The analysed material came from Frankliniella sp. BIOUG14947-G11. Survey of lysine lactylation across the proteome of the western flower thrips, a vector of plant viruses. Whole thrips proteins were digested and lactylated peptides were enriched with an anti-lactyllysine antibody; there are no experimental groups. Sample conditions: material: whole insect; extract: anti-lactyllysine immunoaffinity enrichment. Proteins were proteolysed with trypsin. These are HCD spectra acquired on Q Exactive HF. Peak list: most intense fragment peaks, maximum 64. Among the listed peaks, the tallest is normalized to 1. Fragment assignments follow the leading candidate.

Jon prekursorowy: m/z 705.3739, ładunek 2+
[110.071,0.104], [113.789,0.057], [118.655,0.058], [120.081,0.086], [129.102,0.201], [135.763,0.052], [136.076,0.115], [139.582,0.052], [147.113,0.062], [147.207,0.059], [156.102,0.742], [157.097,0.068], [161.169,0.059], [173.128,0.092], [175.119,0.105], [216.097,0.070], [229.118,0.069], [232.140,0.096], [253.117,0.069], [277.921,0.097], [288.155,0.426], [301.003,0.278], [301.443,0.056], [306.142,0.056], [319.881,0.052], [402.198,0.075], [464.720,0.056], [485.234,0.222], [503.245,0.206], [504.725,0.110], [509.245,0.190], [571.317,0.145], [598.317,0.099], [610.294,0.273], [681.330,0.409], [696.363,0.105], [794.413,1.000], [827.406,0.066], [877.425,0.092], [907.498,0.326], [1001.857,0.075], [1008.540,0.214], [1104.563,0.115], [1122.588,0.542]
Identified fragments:
- y1 +R, 175.119
- y2 +G, 232.140
- y5 +GGY, 509.245
- y6 +T, 610.294
- y7 +A, 681.330
- y8 +L, 794.413
- y9 +I, 907.498
- y10 +T, 1008.540
- y11 +N, 1122.588
- b2 +SK(lac), 288.155
- b3 +N, 402.198
- b4 +T, 503.245
- b4-H2O, 485.234
- b5-H2O, 598.317
- precursor-H2O 2+, 696.363
- int NT, 216.097
- imm Y, 136.076
Peptide call: SK(lac)NTILATGGYGR (90%)
Calculated mass: 1408.7310 Da
Precursor error: +1.6 ppm
Intensity explained: 60%
Backbone bonds with an ion: 9 of 12